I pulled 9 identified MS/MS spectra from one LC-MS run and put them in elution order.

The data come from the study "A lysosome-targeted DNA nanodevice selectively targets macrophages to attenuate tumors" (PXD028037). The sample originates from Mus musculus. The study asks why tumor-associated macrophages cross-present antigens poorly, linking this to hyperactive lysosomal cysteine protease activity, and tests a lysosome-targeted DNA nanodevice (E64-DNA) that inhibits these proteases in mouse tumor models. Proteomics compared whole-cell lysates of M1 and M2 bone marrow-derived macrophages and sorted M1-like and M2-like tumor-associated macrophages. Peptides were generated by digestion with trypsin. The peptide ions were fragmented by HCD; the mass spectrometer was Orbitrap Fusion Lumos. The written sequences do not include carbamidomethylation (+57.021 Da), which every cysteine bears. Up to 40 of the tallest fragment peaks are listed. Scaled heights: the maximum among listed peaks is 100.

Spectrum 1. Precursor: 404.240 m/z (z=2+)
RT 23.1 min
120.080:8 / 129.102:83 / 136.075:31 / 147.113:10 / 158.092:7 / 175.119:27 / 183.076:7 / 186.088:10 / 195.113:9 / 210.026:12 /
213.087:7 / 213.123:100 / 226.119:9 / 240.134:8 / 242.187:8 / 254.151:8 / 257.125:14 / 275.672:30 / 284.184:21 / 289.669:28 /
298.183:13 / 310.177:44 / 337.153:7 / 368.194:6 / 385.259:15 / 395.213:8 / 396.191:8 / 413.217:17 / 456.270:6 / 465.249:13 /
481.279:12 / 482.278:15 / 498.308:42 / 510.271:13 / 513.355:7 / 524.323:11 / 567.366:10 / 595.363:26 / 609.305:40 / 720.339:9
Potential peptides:
1. LKGQAPPP (prob. 85%)
Molecular formula: C37H62N10O10 | Residues whose order the peaks leave open: L1-K2, G3-A5
Identified fragments:
120.080:8 "unassigned" / 129.102:83 "unassigned" / 136.075:31 "unassigned" / 147.113:10 "unassigned" / 158.092:7 "unassigned" / 175.119:27 "unassigned" / 183.076:7 "unassigned" / 186.088:10 "unassigned" / 195.113:9 "y2-H2O" / 210.026:12 "unassigned" /
213.087:7 "unassigned" / 213.123:100 "y2" / 226.119:9 "unassigned" / 240.134:8 "unassigned" / 242.187:8 "b2" / 254.151:8 "unassigned" / 257.125:14 "GQA internal" / 275.672:30 "unassigned" / 284.184:21 "unassigned" / 289.669:28 "b6-NH3(2+)" /
298.183:13 "b6(2+)" / 310.177:44 "y3" / 337.153:7 "unassigned" / 368.194:6 "unassigned" / 385.259:15 "unassigned" / 395.213:8 "unassigned" / 396.191:8 "unassigned" / 413.217:17 "unassigned" / 456.270:6 "unassigned" / 465.249:13 "unassigned" /
481.279:12 "b5-NH3" / 482.278:15 "unassigned" / 498.308:42 "b5" / 510.271:13 "unassigned" / 513.355:7 "unassigned" / 524.323:11 "unassigned" / 567.366:10 "a6" / 595.363:26 "b6" / 609.305:40 "unassigned" / 720.339:9 "unassigned"

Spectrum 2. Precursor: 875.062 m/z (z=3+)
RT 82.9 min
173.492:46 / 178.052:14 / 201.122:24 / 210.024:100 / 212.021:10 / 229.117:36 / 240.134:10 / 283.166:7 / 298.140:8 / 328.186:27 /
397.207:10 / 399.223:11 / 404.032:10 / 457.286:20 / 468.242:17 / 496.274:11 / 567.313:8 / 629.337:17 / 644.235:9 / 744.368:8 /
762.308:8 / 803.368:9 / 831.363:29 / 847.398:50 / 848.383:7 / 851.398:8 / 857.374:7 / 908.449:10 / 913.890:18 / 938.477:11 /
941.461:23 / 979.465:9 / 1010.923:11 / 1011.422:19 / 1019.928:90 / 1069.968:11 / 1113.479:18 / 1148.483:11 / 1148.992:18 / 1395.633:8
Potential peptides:
1. DLVASVPDMQGDGEDNHVDGDKGPR (prob. 90%)
Molecular formula: C106H167N33O43S | Residues whose order the peaks leave open: D1-L2, S5-V6, P7-D8, Q10-D12, G13-V18, G20-D21, K22-R25
Identified fragments:
173.492:46 "unassigned" / 178.052:14 "unassigned" / 201.122:24 "a2" / 210.024:100 "unassigned" / 212.021:10 "unassigned" / 229.117:36 "b2" / 240.134:10 "unassigned" / 283.166:7 "unassigned" / 298.140:8 "unassigned" / 328.186:27 "b3" /
397.207:10 "unassigned" / 399.223:11 "b4" / 404.032:10 "unassigned" / 457.286:20 "y4" / 468.242:17 "b5-H2O" / 496.274:11 "unassigned" / 567.313:8 "b6-H2O" / 629.337:17 "y6" / 644.235:9 "PDMQGD internal" / 744.368:8 "y7" /
762.308:8 "unassigned" / 803.368:9 "unassigned" / 831.363:29 "unassigned" / 847.398:50 "unassigned" / 848.383:7 "y16(2+)" / 851.398:8 "unassigned" / 857.374:7 "unassigned" / 908.449:10 "unassigned" / 913.890:18 "y17(2+)" / 938.477:11 "unassigned" /
941.461:23 "unassigned" / 979.465:9 "unassigned" / 1010.923:11 "y19-H2O(2+)" / 1011.422:19 "y19-NH3(2+)" / 1019.928:90 "y19(2+)" / 1069.968:11 "unassigned" / 1113.479:18 "unassigned" / 1148.483:11 "y22(2+)" / 1148.992:18 "y22(2+) 13C" / 1395.633:8 "y13"

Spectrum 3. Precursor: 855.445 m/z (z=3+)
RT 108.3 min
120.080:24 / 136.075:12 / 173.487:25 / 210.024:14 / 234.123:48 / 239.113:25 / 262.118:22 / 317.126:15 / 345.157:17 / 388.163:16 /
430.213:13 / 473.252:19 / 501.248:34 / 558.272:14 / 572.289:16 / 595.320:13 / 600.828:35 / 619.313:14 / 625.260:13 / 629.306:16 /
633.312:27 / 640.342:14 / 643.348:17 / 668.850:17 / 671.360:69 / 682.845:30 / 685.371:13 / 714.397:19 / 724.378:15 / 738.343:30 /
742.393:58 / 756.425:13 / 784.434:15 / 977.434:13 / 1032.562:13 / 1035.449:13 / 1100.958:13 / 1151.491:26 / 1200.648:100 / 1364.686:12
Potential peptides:
1. THEEQLKEAQAVPATLQELEATK (prob. 90%)
Molecular formula: C110H182N30O40 | Residues whose order the peaks leave open: T1-H2, E3-Q5, K7-A11, P13-A14, T15-K23
Identified fragments:
120.080:24 "unassigned" / 136.075:12 "unassigned" / 173.487:25 "unassigned" / 210.024:14 "unassigned" / 234.123:48 "unassigned" / 239.113:25 "b2" / 262.118:22 "unassigned" / 317.126:15 "unassigned" / 345.157:17 "unassigned" / 388.163:16 "unassigned" /
430.213:13 "unassigned" / 473.252:19 "unassigned" / 501.248:34 "unassigned" / 558.272:14 "unassigned" / 572.289:16 "unassigned" / 595.320:13 "unassigned" / 600.828:35 "y11(2+)" / 619.313:14 "unassigned" / 625.260:13 "b5" / 629.306:16 "unassigned" /
633.312:27 "b11(2+)" / 640.342:14 "unassigned" / 643.348:17 "unassigned" / 668.850:17 "unassigned" / 671.360:69 "unassigned" / 682.845:30 "b12(2+)" / 685.371:13 "unassigned" / 714.397:19 "unassigned" / 724.378:15 "unassigned" / 738.343:30 "b6" /
742.393:58 "unassigned" / 756.425:13 "unassigned" / 784.434:15 "unassigned" / 977.434:13 "unassigned" / 1032.562:13 "y9" / 1035.449:13 "unassigned" / 1100.958:13 "unassigned" / 1151.491:26 "unassigned" / 1200.648:100 "y11" / 1364.686:12 "b12"

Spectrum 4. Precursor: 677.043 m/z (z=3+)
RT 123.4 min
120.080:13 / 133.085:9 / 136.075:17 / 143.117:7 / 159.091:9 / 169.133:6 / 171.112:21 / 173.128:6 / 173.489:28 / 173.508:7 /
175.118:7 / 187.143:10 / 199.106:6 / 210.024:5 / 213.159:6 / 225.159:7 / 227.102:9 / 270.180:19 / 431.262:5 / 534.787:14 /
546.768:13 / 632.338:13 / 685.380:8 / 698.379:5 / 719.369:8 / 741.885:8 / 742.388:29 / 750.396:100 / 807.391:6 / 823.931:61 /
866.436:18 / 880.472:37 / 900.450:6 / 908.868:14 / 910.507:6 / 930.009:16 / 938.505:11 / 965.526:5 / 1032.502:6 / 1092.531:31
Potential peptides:
1. VAVLFPTLRPGGFQAHYR (prob. 90%)
Molecular formula: C96H145N27O22 | Residues whose order the peaks leave open: P6-R9, P10-Y17
Identified fragments:
120.080:13 "Imm-F" / 133.085:9 "unassigned" / 136.075:17 "Imm-Y" / 143.117:7 "a2" / 159.091:9 "unassigned" / 169.133:6 "unassigned" / 171.112:21 "b2" / 173.128:6 "unassigned" / 173.489:28 "unassigned" / 173.508:7 "unassigned" /
175.118:7 "y1" / 187.143:10 "unassigned" / 199.106:6 "PT internal" / 210.024:5 "unassigned" / 213.159:6 "VL internal" / 225.159:7 "unassigned" / 227.102:9 "unassigned" / 270.180:19 "b3" / 431.262:5 "AVLF internal" / 534.787:14 "unassigned" /
546.768:13 "unassigned" / 632.338:13 "unassigned" / 685.380:8 "unassigned" / 698.379:5 "unassigned" / 719.369:8 "unassigned" / 741.885:8 "y13-NH3(2+)" / 742.388:29 "unassigned" / 750.396:100 "y13(2+)" / 807.391:6 "unassigned" / 823.931:61 "y14(2+)" /
866.436:18 "unassigned" / 880.472:37 "y15(2+)" / 900.450:6 "unassigned" / 908.868:14 "unassigned" / 910.507:6 "unassigned" / 930.009:16 "y16(2+)" / 938.505:11 "unassigned" / 965.526:5 "y17(2+)" / 1032.502:6 "y9" / 1092.531:31 "unassigned"
Another precursor seems to contribute: HVLSTFGPVPEFSGATVER, charge 3, m/z 677.35; its peaks: y6 (632.338); y7 (719.369); b7 (742.388); y8 (866.436); b9 (938.505); y10 (1092.531)

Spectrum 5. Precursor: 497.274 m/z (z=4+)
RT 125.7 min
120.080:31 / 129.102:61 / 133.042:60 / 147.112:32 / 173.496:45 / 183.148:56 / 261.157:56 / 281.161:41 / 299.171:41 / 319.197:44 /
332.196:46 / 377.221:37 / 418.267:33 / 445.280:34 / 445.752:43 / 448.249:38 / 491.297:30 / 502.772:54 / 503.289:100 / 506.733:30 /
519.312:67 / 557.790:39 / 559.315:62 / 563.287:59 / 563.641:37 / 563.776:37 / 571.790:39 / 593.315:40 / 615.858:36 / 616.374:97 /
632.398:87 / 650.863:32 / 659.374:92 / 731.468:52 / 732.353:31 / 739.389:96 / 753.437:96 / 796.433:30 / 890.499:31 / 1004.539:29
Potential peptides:
1. QGIPLCSLINHHLSGLAR (prob. 99%)
Molecular formula: C86H144N28O24S | Residues whose order the peaks leave open: Q1-I3, P4-L5, S14-R18
Identified fragments:
120.080:31 "unassigned" / 129.102:61 "unassigned" / 133.042:60 "Imm-C(cam)" / 147.112:32 "unassigned" / 173.496:45 "unassigned" / 183.148:56 "unassigned" / 261.157:56 "unassigned" / 281.161:41 "b3-H2O" / 299.171:41 "b3" / 319.197:44 "unassigned" /
332.196:46 "unassigned" / 377.221:37 "y7(2+)" / 418.267:33 "unassigned" / 445.280:34 "unassigned" / 445.752:43 "y8(2+)" / 448.249:38 "unassigned" / 491.297:30 "b5-H2O" / 502.772:54 "y9(2+)" / 503.289:100 "y5" / 506.733:30 "unassigned" /
519.312:67 "unassigned" / 557.790:39 "unassigned" / 559.315:62 "y10(2+)" / 563.287:59 "unassigned" / 563.641:37 "unassigned" / 563.776:37 "unassigned" / 571.790:39 "unassigned" / 593.315:40 "unassigned" / 615.858:36 "y11(2+)" / 616.374:97 "y6" /
632.398:87 "unassigned" / 650.863:32 "y12-NH3(2+)" / 659.374:92 "y12(2+)" / 731.468:52 "unassigned" / 732.353:31 "unassigned" / 739.389:96 "y13(2+)" / 753.437:96 "y7" / 796.433:30 "unassigned" / 890.499:31 "y8" / 1004.539:29 "y9"

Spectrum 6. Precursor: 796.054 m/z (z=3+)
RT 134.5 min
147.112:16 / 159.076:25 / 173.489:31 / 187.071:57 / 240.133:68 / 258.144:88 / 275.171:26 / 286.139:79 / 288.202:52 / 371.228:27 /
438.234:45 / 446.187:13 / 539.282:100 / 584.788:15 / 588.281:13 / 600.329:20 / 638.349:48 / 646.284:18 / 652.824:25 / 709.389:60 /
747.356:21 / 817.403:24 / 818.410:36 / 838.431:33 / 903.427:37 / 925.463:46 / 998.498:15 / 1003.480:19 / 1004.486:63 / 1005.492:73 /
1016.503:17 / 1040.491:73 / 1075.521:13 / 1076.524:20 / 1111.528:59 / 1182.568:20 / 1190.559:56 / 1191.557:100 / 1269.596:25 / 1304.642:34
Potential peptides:
1. GSLLGCSIDITSAADSEAVTYQK (prob. 99%)
Molecular formula: C100H164N26O39S | Residues whose order the peaks leave open: G1-L3, G5-C6, S7-D9
Identified fragments:
147.112:16 "y1" / 159.076:25 "SA internal" / 173.489:31 "unassigned" / 187.071:57 "AD internal" / 240.133:68 "b3-H2O" / 258.144:88 "b3" / 275.171:26 "y2" / 286.139:79 "unassigned" / 288.202:52 "unassigned" / 371.228:27 "b4" /
438.234:45 "y3" / 446.187:13 "unassigned" / 539.282:100 "y4" / 584.788:15 "unassigned" / 588.281:13 "b6" / 600.329:20 "unassigned" / 638.349:48 "y5" / 646.284:18 "unassigned" / 652.824:25 "unassigned" / 709.389:60 "y6" /
747.356:21 "unassigned" / 817.403:24 "unassigned" / 818.410:36 "unassigned" / 838.431:33 "y7" / 903.427:37 "b9" / 925.463:46 "y8" / 998.498:15 "b10-H2O" / 1003.480:19 "unassigned" / 1004.486:63 "unassigned" / 1005.492:73 "unassigned" /
1016.503:17 "b10" / 1040.491:73 "y9" / 1075.521:13 "unassigned" / 1076.524:20 "unassigned" / 1111.528:59 "y10" / 1182.568:20 "y11" / 1190.559:56 "unassigned" / 1191.557:100 "unassigned" / 1269.596:25 "y12" / 1304.642:34 "unassigned"

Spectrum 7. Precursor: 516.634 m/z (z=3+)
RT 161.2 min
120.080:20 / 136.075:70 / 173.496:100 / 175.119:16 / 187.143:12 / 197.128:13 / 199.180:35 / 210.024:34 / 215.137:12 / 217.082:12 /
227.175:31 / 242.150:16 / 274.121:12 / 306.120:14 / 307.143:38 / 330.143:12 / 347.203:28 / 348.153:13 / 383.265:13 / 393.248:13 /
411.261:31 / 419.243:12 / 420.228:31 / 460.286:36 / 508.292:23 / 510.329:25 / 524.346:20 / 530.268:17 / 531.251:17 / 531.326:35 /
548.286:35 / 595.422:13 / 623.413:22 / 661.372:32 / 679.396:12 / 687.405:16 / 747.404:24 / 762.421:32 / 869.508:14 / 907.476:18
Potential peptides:
1. VPTLVLYTLQICK (prob. 99%)
Molecular formula: C72H122N16O19S | Residues whose order the peaks leave open: V1-P2, T3-L4, C12-K13
Identified fragments:
120.080:20 "unassigned" / 136.075:70 "Imm-Y" / 173.496:100 "unassigned" / 175.119:16 "unassigned" / 187.143:12 "unassigned" / 197.128:13 "b2" / 199.180:35 "unassigned" / 210.024:34 "unassigned" / 215.137:12 "unassigned" / 217.082:12 "unassigned" /
227.175:31 "unassigned" / 242.150:16 "unassigned" / 274.121:12 "unassigned" / 306.120:14 "unassigned" / 307.143:38 "y2" / 330.143:12 "unassigned" / 347.203:28 "unassigned" / 348.153:13 "unassigned" / 383.265:13 "a4" / 393.248:13 "b4-H2O" /
411.261:31 "b4" / 419.243:12 "unassigned" / 420.228:31 "y3" / 460.286:36 "unassigned" / 508.292:23 "unassigned" / 510.329:25 "b5" / 524.346:20 "PTLVL internal" / 530.268:17 "unassigned" / 531.251:17 "unassigned" / 531.326:35 "unassigned" /
548.286:35 "y4" / 595.422:13 "a6" / 623.413:22 "b6" / 661.372:32 "y5" / 679.396:12 "unassigned" / 687.405:16 "unassigned" / 747.404:24 "unassigned" / 762.421:32 "y6" / 869.508:14 "b8-H2O" / 907.476:18 "y7-H2O"
Another precursor seems to contribute: LILPYSLSEAITAR, charge 3, m/z 516.30; its peaks: y1 (175.119); b2 (227.175); y3 (347.203); y4 (460.286); y5 (531.326); b6 (687.405); y7 (747.404)

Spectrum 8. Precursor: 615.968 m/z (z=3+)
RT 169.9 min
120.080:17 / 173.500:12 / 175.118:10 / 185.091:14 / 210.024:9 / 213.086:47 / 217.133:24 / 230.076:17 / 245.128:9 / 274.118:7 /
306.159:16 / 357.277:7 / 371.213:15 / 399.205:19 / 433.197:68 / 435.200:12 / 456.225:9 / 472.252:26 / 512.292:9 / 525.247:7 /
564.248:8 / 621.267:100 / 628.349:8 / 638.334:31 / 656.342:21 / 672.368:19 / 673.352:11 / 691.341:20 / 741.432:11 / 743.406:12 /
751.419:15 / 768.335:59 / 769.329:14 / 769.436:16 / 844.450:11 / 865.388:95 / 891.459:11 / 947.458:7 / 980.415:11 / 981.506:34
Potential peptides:
1. LPGMIGSLPDPFGEEMR (prob. 99%)
Molecular formula: C81H128N20O25S2 | Residues whose order the peaks leave open: L1-M4, G6-S7
Identified fragments:
120.080:17 "Imm-F" / 173.500:12 "unassigned" / 175.118:10 "y1" / 185.091:14 "PD-CO internal" / 210.024:9 "unassigned" / 213.086:47 "PD internal" / 217.133:24 "PF-CO internal" / 230.076:17 "unassigned" / 245.128:9 "PF internal" / 274.118:7 "unassigned" /
306.159:16 "y2" / 357.277:7 "unassigned" / 371.213:15 "a4" / 399.205:19 "b4" / 433.197:68 "y7(2+)" / 435.200:12 "y3" / 456.225:9 "PGMIG internal" / 472.252:26 "unassigned" / 512.292:9 "b5" / 525.247:7 "unassigned" /
564.248:8 "y4" / 621.267:100 "y5" / 628.349:8 "a7" / 638.334:31 "b7-H2O" / 656.342:21 "b7" / 672.368:19 "unassigned" / 673.352:11 "unassigned" / 691.341:20 "unassigned" / 741.432:11 "a8" / 743.406:12 "unassigned" /
751.419:15 "b8-H2O" / 768.335:59 "y6" / 769.329:14 "unassigned" / 769.436:16 "b8" / 844.450:11 "unassigned" / 865.388:95 "y7" / 891.459:11 "unassigned" / 947.458:7 "unassigned" / 980.415:11 "y8" / 981.506:34 "b10"
Another precursor seems to contribute: DNIQALSIFTASLPEAR, charge 3, m/z 616.00; its peaks: b2 (230.076); y4 (472.252); y6 (672.368); y7 (743.406); y8 (844.450)

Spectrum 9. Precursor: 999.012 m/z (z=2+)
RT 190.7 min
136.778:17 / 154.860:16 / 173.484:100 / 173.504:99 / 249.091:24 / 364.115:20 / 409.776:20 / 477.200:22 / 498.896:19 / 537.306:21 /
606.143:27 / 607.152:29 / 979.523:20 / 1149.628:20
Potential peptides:
1. M[+15.9949]TDLLEEGITVIENIYK (prob. 90%)
Molecular formula: C88H145N19O31S | Residues whose order the peaks leave open: M1-T2, L5-E13, N14-K17
Identified fragments:
136.778:17 "unassigned" / 154.860:16 "unassigned" / 173.484:100 "unassigned" / 173.504:99 "unassigned" / 249.091:24 "b2" / 364.115:20 "b3" / 409.776:20 "unassigned" / 477.200:22 "b4" / 498.896:19 "unassigned" / 537.306:21 "y4" /
606.143:27 "unassigned" / 607.152:29 "unassigned" / 979.523:20 "unassigned" / 1149.628:20 "unassigned"